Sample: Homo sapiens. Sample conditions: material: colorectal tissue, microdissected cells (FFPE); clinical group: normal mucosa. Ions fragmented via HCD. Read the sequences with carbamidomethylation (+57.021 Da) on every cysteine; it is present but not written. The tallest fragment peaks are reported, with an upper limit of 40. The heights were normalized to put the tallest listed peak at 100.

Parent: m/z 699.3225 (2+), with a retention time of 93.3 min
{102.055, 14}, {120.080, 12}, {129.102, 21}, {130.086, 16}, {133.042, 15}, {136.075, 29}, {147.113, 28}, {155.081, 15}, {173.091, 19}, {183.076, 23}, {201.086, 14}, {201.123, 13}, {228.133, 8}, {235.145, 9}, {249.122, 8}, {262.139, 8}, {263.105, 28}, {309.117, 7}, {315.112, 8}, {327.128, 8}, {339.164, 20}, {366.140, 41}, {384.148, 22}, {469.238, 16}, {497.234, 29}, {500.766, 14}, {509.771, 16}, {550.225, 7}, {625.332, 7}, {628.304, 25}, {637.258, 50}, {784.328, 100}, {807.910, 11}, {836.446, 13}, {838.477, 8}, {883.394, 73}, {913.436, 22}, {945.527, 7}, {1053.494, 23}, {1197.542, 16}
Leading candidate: EAGSGLVFSCQDK [0.99]
Modifications: only the fixed ones
Chemical formula: C58H92N16O22S
Calculated mass: 1396.6293 Da
Mass error: +0.8 ppm
Matched intensity: 61%
Protein: Tumor necrosis factor receptor superfamily member 16 (NGFR, P08138)
Protein's organism: Homo sapiens
Precursor neutral mass: 1396.630 Da
Marked peaks: 102.055 -> a1, 120.080 -> immonium F, 129.102 -> y1-H2O, 130.086 -> y1-NH3, 133.042 -> immonium C(cam), 147.113 -> y1, 173.091 -> a2, 183.076 -> b2-H2O, 201.086 -> b2, 262.139 -> y2, 327.128 -> b4-H2O, 384.148 -> b5-H2O, 497.234 -> b6-H2O, 550.225 -> y4, 637.258 -> y5, 784.328 -> y6, 883.394 -> y7, 1053.494 -> y9, 1197.542 -> y11